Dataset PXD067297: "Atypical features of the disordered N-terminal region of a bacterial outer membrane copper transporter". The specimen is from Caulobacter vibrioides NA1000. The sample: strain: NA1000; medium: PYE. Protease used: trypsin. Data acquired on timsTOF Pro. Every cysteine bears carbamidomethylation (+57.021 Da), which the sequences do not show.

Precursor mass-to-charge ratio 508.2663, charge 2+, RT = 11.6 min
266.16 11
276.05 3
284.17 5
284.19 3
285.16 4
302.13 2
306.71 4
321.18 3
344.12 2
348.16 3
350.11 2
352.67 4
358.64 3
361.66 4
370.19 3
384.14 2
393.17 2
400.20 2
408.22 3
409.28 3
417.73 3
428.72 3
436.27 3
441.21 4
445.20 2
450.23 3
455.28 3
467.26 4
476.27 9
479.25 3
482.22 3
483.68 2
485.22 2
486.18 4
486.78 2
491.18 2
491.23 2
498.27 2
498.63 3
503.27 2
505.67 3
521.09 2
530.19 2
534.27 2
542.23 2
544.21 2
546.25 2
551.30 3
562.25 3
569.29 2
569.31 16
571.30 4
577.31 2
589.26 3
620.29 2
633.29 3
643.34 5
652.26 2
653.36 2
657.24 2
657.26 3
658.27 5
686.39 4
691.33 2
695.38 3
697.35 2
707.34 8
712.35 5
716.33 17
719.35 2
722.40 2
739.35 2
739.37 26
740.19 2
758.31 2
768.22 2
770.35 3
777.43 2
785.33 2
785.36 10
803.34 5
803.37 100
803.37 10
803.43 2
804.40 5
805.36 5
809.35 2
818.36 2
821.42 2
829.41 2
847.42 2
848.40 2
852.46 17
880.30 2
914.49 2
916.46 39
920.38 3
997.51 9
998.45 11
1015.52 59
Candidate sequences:
* VLSM[Oxidation]DAVHK, 99%
Mods: oxidation on M4
Monoisotopic mass: 1014.5168 Da
Intensity explained: 40%
Cleavages seen: 7 of 8
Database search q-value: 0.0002
Protein match: Transketolase (CCNA_03735, A0A0H3CFS6)
Taxon: Caulobacter vibrioides
Measured neutral mass: 1014.518 Da
Ion assignments: 266.16 [y2-H2O]; 284.17 [y2]; 476.27 [prec-CH4SO++]; 551.30 [y5-H2O]; 562.25 [b5]; 569.29 [b6-CH4SO]; 569.31 [y5]; 633.29 [b6]; 716.33 [y6]; 739.37 [y7-CH4SO]; 785.36 [y7-H2O]; 803.37 [y7]; 852.46 [y8-CH4SO]; 916.46 [y8]; 1015.52 [prec]